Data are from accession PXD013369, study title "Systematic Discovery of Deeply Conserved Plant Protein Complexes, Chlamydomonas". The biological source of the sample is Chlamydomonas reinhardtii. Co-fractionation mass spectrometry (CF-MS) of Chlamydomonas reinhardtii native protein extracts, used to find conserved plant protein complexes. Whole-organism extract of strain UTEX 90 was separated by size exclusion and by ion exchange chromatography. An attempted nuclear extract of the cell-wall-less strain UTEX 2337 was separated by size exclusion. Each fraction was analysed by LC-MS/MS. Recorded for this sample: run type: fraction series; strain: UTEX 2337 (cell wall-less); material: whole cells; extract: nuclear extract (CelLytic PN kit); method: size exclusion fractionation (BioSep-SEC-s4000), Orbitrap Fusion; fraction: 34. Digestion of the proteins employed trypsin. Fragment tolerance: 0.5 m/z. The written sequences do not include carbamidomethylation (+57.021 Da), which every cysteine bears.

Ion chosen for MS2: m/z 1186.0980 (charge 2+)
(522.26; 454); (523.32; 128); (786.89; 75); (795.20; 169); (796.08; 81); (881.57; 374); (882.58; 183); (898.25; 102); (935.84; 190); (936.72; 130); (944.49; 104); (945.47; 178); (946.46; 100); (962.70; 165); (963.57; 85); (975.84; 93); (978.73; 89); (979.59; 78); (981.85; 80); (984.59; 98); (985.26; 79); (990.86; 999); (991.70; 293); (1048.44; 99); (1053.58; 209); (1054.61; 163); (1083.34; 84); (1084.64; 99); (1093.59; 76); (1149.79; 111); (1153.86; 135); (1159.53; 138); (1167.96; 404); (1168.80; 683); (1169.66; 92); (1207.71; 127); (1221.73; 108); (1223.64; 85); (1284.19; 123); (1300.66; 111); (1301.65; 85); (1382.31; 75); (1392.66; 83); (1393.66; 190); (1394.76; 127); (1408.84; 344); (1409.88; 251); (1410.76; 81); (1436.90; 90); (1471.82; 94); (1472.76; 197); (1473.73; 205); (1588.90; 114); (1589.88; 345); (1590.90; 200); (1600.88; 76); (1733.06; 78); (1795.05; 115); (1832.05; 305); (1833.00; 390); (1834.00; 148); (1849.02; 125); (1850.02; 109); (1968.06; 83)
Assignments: 990.86 y18++ | 522.26 y4 | 1833.00 b17-NH3 iso1 | 881.57 y7 | 1408.84 y12 | 1832.05 b17-NH3 | 1409.88 y12 iso1 | 1053.58 y9 | 1473.73 b14-NH3 iso1 | 1472.76 b14-NH3 | 882.58 y7 iso1 | 945.47 b9-NH3 | 1054.61 y9 iso1 | 523.32 y4 iso1 | 1849.02 b17 | 1795.05 y16 | 1300.66 b12-NH3 | 1850.02 b17 iso1 | 944.49 b9-H2O | 898.25 y16++ | 946.46 b9-NH3 iso1 | 1471.82 b14-H2O | 1301.65 b12-NH3 iso1 | 981.85 y18-H2O++ | 1733.06 b16-NH3
Proposed peptide: QFDGKGTLDNIKGDFLVPSYR as its M+1 isotope
Assignment confidence: 60%
Competing matches: QFDGKGTLDN[+0.9840]IKGDFLVPSYR (prob. 10%)
The extra dalton could be deamidation or an isotope peak.
Observed mass: 2370.181 Da (M+1 peak)